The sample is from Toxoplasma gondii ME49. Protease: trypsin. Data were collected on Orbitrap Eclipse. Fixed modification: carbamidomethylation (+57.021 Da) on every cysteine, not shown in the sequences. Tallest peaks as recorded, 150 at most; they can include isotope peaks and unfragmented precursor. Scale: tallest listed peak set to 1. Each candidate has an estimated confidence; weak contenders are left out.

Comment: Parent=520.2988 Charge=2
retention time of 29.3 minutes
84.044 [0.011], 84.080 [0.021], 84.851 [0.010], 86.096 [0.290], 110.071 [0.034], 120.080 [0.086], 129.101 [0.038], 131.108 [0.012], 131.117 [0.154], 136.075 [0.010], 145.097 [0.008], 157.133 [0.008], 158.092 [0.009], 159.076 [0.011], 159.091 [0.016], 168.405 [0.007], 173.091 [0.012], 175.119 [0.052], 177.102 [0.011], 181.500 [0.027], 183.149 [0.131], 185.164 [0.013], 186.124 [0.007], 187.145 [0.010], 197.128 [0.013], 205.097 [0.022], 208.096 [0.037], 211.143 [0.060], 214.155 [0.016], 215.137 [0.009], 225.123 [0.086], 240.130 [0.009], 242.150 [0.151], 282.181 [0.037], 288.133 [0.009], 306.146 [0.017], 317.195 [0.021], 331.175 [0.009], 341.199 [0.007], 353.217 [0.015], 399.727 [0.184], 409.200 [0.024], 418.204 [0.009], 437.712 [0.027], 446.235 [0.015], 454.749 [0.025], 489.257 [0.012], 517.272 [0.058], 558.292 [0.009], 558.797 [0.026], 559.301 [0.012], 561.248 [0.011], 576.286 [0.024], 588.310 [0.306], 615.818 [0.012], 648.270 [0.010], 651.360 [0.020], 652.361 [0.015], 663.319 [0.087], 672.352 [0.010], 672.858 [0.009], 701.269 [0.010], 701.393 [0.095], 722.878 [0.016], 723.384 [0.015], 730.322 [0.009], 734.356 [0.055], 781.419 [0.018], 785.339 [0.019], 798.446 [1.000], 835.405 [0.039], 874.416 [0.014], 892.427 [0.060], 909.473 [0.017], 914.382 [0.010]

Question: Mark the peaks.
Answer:
m/z 175.12: y1
m/z 317.20: y3
m/z 446.24: y4
m/z 517.27: y5
m/z 588.31: y6
m/z 701.39: y7
m/z 798.45: y8
m/z 399.73: y8^2
m/z 242.15: b2
m/z 158.09: y1-17
m/z 781.42: y8-17
m/z 909.47: y9-17
m/z 454.75: y9-18^2
m/z 225.12: b2-17
m/z 214.16: a2
m/z 183.15: internal PI-28
m/z 211.14: internal PI
m/z 282.18: internal PIA
m/z 353.22: internal PIAA
m/z 84.04: immonium E-18
m/z 86.10: immonium L/I

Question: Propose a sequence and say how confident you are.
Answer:
#1 LQPIAAEAAR (confidence 99%)

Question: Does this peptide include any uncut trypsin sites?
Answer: No, none.

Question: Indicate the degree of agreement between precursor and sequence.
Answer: Calculated m/z: 520.2984; error: +0.8 ppm.

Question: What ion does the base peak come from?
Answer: m/z 798.446 is labelled y8, which refers to the last 8 residues (PIAAEAAR), charge 1+.